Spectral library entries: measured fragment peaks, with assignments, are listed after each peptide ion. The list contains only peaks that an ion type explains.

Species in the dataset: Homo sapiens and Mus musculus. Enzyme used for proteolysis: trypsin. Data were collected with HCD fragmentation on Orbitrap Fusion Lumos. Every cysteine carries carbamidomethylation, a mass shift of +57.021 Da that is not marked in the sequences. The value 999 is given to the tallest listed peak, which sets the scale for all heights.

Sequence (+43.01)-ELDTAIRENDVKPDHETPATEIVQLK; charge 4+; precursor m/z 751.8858
BEGIN PEAKS
145.06 289 [a1]
147.11 70 [y1]
169.10 66 [int. PA]
173.06 789 [b1]
260.20 127 [y2]
286.14 101 [b2]
388.26 126 [y3]
487.33 182 [y4]
490.79 164 [y9-18^2]
499.80 705 [y9^2]
550.32 112 [y10^2]
580.24 77 [int. PDHET]
600.41 184 [y5]
635.97 103 [b16^3]
669.65 209 [b17^3]
683.37 103 [y12^2]
729.45 181 [y6]
732.38 81 [y13-17^2]
747.38 110 [parent-18^4]
747.63 155 [parent-17^4]
747.88 208 [parent-17^4 13C]
780.41 75 [y14-18^2]
789.41 248 [y14^2]
830.50 428 [y7]
835.11 160 [y22^3]
868.79 336 [y23^3]
888.93 132 [b15^2]
901.54 177 [y8]
903.00 131 [y16^2]
907.14 727 [y24^3]
944.83 677 [y25^3]
953.45 130 [b16^2]
994.97 125 [b17-18^2]
995.47 224 [b17-17^2]
998.59 999 [y9]
1003.98 358 [b17^2]
1099.64 190 [y10]
1183.52 69 [b10-17]
1200.55 217 [b10]
1299.62 100 [b11]
END PEAKS
Chance of being right: 90%

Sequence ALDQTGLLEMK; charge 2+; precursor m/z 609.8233
BEGIN PEAKS
147.11 145 [y1]
157.13 762 [a2]
185.13 270 [b2]
278.15 168 [y2]
300.16 122 [b3]
389.19 76 [y3-18]
407.20 172 [y3]
508.76 73 [y9-18^2]
520.28 173 [y4]
690.39 441 [y6]
791.43 525 [y7]
902.47 180 [y8-17]
919.49 174 [y8]
1016.51 109 [y9-18]
1017.50 111 [y9-17]
1034.52 999 [y9]
END PEAKS
Chance of being right: 99%

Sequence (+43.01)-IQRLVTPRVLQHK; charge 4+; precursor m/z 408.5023
BEGIN PEAKS
147.11 240 [y1]
157.10 83 [b1]
266.16 112 [y2-18]
284.17 157 [y2]
398.25 73 [int. QRL]
424.23 163 [b3-17]
430.76 71 [y7-17^2]
439.27 276 [y7^2]
441.26 196 [b3]
449.61 120 [y11^3]
480.79 70 [y8-18^2]
489.80 312 [y8^2]
492.30 999 [y12^3]
497.32 69 [int. QRLV]
537.31 106 [b4-17]
554.34 159 [b4]
594.37 96 [int. PRVLQ]
595.87 62 [y10^2]
653.41 93 [b5]
734.43 75 [b12-17^2]
734.93 93 [b12-17^2 13C]
END PEAKS
Chance of being right: 85%